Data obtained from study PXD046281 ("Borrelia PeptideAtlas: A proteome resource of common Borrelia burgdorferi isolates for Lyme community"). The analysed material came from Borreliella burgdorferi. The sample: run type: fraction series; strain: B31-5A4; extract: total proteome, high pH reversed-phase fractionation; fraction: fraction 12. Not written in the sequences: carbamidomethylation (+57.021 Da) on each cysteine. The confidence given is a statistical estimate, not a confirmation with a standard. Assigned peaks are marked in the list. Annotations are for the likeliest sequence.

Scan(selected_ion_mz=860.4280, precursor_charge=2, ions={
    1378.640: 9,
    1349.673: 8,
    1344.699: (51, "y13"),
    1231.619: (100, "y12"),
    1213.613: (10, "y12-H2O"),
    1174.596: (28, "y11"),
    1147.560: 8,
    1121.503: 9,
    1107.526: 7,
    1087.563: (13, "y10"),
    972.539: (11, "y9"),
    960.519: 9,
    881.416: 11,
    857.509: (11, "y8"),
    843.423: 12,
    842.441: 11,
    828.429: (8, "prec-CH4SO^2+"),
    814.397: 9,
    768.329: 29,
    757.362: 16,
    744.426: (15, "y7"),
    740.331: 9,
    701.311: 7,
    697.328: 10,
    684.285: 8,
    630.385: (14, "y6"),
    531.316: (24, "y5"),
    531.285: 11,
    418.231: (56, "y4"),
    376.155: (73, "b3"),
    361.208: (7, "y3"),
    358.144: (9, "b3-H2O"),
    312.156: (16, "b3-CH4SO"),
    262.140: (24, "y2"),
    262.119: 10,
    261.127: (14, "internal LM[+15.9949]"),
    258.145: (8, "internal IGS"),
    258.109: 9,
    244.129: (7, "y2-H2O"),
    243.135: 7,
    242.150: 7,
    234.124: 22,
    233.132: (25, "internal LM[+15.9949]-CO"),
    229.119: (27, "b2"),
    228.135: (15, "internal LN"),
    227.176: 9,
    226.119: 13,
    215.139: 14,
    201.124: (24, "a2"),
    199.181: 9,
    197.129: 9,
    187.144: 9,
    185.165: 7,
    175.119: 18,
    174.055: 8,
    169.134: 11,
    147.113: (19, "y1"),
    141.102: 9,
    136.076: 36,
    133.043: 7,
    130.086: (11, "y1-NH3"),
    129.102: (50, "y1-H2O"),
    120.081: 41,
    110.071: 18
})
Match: DLM[+15.9949]IGSDDLNVIGVDK (very high, 99%)
Modifications: oxidation on M3
Calculated mass: 1718.8397 Da
Mass error: +1.0 ppm
Order not shown by the fragments: D1-L2